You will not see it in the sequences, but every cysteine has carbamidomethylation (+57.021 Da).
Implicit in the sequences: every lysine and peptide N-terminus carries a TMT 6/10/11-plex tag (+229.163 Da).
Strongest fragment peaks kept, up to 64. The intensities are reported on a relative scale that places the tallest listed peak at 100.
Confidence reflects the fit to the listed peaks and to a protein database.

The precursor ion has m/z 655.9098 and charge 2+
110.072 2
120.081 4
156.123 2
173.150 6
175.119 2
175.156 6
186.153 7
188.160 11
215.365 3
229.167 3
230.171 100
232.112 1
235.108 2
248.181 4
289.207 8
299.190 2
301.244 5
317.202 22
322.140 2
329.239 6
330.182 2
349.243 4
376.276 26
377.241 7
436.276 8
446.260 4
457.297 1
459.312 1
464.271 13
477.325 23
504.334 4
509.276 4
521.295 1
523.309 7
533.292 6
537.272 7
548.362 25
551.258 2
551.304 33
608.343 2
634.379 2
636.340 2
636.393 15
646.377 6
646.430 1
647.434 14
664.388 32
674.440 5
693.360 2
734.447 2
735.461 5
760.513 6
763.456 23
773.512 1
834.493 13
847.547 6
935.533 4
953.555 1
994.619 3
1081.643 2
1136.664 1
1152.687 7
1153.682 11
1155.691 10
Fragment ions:
m/z 120.08: F immonium
m/z 230.17: cleaved tag
m/z 235.11: int FS
m/z 289.21: a(1)
m/z 317.20: b(1)
m/z 376.28: y(1)
m/z 436.28: a(2)
m/z 446.26: b(2)-H2O
m/z 459.31: y(2)-H2O
m/z 464.27: b(2)
m/z 477.33: y(2)
m/z 523.31: a(3)
m/z 533.29: b(3)-H2O
m/z 548.36: y(3)
m/z 551.30: b(3)
m/z 636.39: a(4)
m/z 646.38: b(4)-H2O
m/z 647.43: y(4)
m/z 664.39: b(4)
m/z 735.46: a(5)
m/z 760.51: y(5)
m/z 763.46: b(5)
m/z 834.49: b(6)
m/z 847.55: y(6)
m/z 935.53: b(7)
m/z 994.62: y(7)
First choice: SFSLVATK 0.99
Calculated mass: 1309.8011 Da
Matched intensity: 74%
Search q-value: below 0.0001
Protein match: Tropomodulin-4 (Tmod4, Q9JLH8)
Species: Mus musculus
Precursor neutral mass: 1309.805 Da
Order not shown by the fragments: none
Probably mixed in: FCVGLQK (2+, m/z 655.39): y(2) 504.33, b(2) 537.27, b(3) 636.34, y(4) 674.44, b(4) 693.36, y(5) 773.51

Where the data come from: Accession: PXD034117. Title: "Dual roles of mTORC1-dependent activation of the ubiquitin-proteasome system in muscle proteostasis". organism=Mus musculus. Digest: trypsin. MS used: Q Exactive HF.